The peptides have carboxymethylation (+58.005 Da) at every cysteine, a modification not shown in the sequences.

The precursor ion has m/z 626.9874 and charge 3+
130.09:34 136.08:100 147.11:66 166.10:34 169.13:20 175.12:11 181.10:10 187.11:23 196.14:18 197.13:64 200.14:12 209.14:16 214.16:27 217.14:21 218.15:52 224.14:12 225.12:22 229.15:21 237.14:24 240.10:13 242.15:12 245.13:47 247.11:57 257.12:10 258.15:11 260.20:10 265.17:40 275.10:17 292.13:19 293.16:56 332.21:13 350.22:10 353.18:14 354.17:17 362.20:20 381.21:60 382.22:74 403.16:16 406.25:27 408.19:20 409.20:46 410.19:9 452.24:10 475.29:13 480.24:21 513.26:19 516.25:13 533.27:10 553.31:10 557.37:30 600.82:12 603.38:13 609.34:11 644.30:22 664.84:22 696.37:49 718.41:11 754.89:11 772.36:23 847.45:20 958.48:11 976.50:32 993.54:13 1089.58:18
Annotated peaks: 147.11 -> y1 +K; 362.20 -> y3 +SQ; 475.29 -> y4 +L; 603.38 -> y5 +K; 718.41 -> y6 +D; 847.45 -> y7 +E; 976.50 -> y8 +E; 1089.58 -> y9 +L; 754.89 -> y12^2 +YQQ; 242.15 -> b2 +QL; 130.09 -> y1-17; 258.15 -> y2-17; 958.48 -> y8-18; 480.24 -> y8-17^2; 600.82 -> y10-17^2; 664.84 -> y11-17^2; 224.14 -> b2-18; 225.12 -> b2-17; 353.18 -> b3-18; 354.17 -> b3-17; 516.25 -> b4-18; 644.30 -> b5-18; 772.36 -> b6-18; 214.16 -> a2; 533.27 -> internal-YQQL; 136.08 -> Y immonium
Potential peptides:
  QLEYQQLEEDKLSQK: 99%
Modifications: none; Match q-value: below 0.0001; Source protein: Band 4.1-like protein 3 (EPB41L3, U3FRC1); Position in protein: 76-90; Species: Callithrix jacchus; Order taken from the database: Q1-L2, Y4-Q6, S13-Q14

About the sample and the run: Species listed for the study: Callithrix jacchus and Mus musculus. Postsynaptic density purified by differential and sucrose gradient centrifugation; reduction, carboxymethylation, desalting, trypsin digestion; nano-LC C18 250 min gradient on Q Exactive HF-X, positive mode, top-10 data-dependent acquisition, label-free quantification. Sample conditions: health: normal; time: adult; extract: postsynaptic density fraction. Enzymatic digestion was performed using trypsin. Spectra were acquired by HCD fragmentation; the instrument was Q Exactive HF-X.